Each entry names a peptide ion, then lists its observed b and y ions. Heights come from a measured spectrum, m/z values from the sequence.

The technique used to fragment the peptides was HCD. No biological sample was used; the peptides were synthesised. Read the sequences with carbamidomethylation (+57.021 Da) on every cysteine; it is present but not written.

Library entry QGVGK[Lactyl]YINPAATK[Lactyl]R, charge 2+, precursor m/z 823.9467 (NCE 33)
	175.119; 272 y1
	186.087; 139 b2
	285.156; 191 b3
	342.177; 312 b4
	375.235; 71 y2
	476.283; 115 y3
	542.293; 33 b5
	547.320; 117 y4
	618.357; 46 y5
	715.410; 1000 y6
	829.453; 814 y7
	942.537; 607 y8
	1105.600; 927 y9
	1305.716; 212 y10
	1362.738; 457 y11
	1461.806; 53 y12

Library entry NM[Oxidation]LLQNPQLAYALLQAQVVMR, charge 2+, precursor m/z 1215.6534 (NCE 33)
	175.119; 899 y1
	262.086; 1000 b2
	375.170; 840 b3
	831.451; 545 y7
	944.535; 298 y8
	1362.756; 492 y12

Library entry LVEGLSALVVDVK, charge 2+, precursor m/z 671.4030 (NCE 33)
	147.113; 594 y1
	213.160; 1000 b2
	246.181; 438 y2
	342.202; 224 b3
	361.208; 340 y3
	399.224; 167 b4
	460.277; 497 y4
	559.345; 272 y5
	670.377; 208 b7
	672.429; 247 y6
	743.466; 259 y7
	830.498; 818 y8
	943.582; 126 y9
	1000.604; 774 y10
	1129.646; 914 y11

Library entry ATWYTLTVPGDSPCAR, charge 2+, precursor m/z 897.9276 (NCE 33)
	175.119; 262 y1
	359.171; 52 b3
	503.239; 43 y4
	590.271; 418 y5
	859.373; 1000 y8
	958.441; 166 y9
	1059.489; 319 y10
	1172.573; 113 y11
	1273.620; 99 y12

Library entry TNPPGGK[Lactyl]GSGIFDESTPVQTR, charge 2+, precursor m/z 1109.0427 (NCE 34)
	175.119; 84 y1
	216.098; 180 b2
	276.167; 31 y2
	404.225; 54 y3
	503.294; 15 y4
	600.346; 229 y5
	701.394; 66 y6
	715.333; 17 b14²⁺
	788.426; 125 y7
	917.469; 218 y8
	952.971; 168 y18²⁺
	1001.497; 1000 y19²⁺
	1032.496; 118 y9
	1179.564; 199 y10
	1292.648; 44 y11
	1349.670; 111 y12
	1436.702; 53 y13
	1493.723; 173 y14
	1693.839; 25 y15
	1750.861; 33 y16
	1807.882; 39 y17
	1904.935; 80 y18

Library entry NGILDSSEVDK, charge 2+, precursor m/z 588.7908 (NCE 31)
	147.113; 162 y1
	172.072; 27 b2
	262.140; 188 y2
	361.208; 123 y3
	390.175; 12 y7²⁺
	398.240; 8 b4
	446.717; 13 y8²⁺
	490.251; 99 y4
	531.769; 8 y10²⁺
	577.283; 115 y5
	664.315; 338 y6
	779.342; 844 y7
	892.426; 1000 y8
	1005.510; 46 y9
	1062.531; 30 y10

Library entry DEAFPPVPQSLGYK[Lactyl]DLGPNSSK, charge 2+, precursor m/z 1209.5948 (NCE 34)
	147.113; 109 y1
	234.145; 150 y2
	245.077; 1000 b2
	316.114; 818 b3
	321.177; 235 y3
	532.273; 338 y5
	589.294; 399 y6
	702.378; 538 y7
	817.405; 178 y8
	978.507; 175 y18²⁺
	1237.606; 177 y11
	1238.605; 263 b12
	1662.833; 173 y15

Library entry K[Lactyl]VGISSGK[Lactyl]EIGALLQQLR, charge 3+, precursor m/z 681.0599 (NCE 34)
	175.119; 383 y1
	288.203; 120 y2
	300.192; 74 b2
	357.213; 101 b3
	416.262; 142 y3
	451.253; 49 b8²⁺
	470.297; 156 b4
	515.774; 57 b9²⁺
	544.320; 407 y4
	557.329; 53 b5
	600.827; 38 b11²⁺
	657.404; 526 y5
	770.488; 340 y6
	841.525; 210 y7
	898.547; 1000 y8
	901.499; 124 b8
	1011.631; 249 y9
	1030.542; 287 b9
	1140.674; 127 y10
	1271.684; 64 b12

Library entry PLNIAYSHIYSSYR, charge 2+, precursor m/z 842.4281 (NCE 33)
	175.119; 262 y1
	211.144; 239 b2
	325.187; 1000 b3
	338.182; 72 y2
	425.214; 92 y3
	438.271; 169 b4
	463.230; 68 y7²⁺
	509.308; 73 b5
	512.246; 115 y4
	623.796; 78 y10²⁺
	672.372; 46 b6
	675.310; 183 y5
	680.338; 51 y11²⁺
	737.360; 99 y12²⁺
	788.394; 157 y6
	793.902; 66 y13²⁺
	896.462; 60 b8
	925.453; 306 y7
	1012.485; 424 y8
	1175.548; 696 y9
	1246.585; 922 y10
	1359.669; 174 y11
	1473.712; 252 y12
	1586.796; 54 y13